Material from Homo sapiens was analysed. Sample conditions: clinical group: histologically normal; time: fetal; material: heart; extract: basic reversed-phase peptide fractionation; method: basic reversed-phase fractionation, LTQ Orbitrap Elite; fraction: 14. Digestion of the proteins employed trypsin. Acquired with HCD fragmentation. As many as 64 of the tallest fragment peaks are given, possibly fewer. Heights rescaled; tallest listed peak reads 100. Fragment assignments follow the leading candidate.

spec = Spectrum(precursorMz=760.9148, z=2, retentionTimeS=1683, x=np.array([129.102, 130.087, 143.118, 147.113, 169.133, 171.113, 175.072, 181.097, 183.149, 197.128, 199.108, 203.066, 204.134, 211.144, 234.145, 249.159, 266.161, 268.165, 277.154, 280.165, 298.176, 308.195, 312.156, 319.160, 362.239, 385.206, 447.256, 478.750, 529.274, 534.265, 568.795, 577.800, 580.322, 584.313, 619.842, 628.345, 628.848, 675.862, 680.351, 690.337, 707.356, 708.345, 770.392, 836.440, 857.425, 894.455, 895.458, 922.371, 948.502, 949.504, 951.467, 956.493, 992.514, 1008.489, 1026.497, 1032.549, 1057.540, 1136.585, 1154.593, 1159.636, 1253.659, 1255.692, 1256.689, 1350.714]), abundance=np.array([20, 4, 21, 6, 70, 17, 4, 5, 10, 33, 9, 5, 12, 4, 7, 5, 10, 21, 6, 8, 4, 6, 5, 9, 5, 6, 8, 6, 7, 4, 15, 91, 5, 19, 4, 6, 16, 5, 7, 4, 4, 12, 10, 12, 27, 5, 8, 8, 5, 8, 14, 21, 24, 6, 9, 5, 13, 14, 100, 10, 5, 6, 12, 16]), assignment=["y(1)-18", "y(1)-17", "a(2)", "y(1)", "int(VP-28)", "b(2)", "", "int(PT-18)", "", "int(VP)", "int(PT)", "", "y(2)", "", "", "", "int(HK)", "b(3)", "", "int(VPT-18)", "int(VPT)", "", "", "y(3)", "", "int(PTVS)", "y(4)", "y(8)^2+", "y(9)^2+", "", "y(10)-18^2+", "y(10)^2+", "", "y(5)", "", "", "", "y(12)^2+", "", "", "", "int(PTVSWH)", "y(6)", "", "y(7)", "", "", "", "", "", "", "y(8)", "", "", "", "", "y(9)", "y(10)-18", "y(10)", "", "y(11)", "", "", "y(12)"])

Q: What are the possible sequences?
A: AVPVPTVSWHKDGK
Confidence: 0.99

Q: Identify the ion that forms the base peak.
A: The ion at m/z 1154.593 is y(10), corresponding to the last 10 residues (PTVSWHKDGK), charge 1+.

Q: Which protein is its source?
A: Titin (TTN, Q8WZ42), residues 15339 to 15352.